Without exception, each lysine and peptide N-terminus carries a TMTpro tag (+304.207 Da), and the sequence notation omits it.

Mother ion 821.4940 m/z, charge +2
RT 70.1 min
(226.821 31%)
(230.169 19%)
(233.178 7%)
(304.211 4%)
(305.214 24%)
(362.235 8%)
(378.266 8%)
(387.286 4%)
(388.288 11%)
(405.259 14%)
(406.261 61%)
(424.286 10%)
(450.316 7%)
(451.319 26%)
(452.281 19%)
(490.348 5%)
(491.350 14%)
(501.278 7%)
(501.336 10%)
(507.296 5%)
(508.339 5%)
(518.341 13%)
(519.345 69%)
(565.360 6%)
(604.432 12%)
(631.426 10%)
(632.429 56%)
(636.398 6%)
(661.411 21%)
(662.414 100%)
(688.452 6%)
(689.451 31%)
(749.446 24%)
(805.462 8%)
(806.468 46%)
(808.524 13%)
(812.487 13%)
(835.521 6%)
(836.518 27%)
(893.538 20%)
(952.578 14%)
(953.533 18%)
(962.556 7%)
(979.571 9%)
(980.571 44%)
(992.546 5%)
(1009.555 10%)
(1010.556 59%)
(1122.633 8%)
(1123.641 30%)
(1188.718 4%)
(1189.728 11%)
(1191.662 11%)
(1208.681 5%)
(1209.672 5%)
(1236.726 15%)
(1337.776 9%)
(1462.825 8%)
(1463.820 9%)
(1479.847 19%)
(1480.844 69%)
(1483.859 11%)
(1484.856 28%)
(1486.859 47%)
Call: TIIGFGSPNK
Certainty: secure, 99%
Competing matches: nothing close
Calculated monoisotopic mass: 1640.9747 Da
Matched intensity: 61%
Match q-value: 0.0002
Observed mass: 1640.973 Da
Stretches of unproven order: none
Fragment annotation: 451.319: y1, 565.360: y2, 662.414: y3, 749.446: y4, 806.468: y5, 953.533: y6, 1010.556: y7, 1123.641: y8, 1236.726: y9, 406.261: b1, 519.345: b2, 632.429: b3, 689.451: b4, 836.518: b5, 893.538: b6, 980.571: b7, 1191.662: b9, 992.546: y7-H2O, 501.336: b2-H2O, 962.556: b7-H2O, 378.266: a1, 491.350: a2, 604.432: a3, 808.524: a5, 952.578: a7, 812.487: precursor-H2O²⁺, 305.214: cleaved tag

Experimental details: Proteolytic enzyme: trypsin. The instrument in this experiment was Orbitrap Fusion Lumos.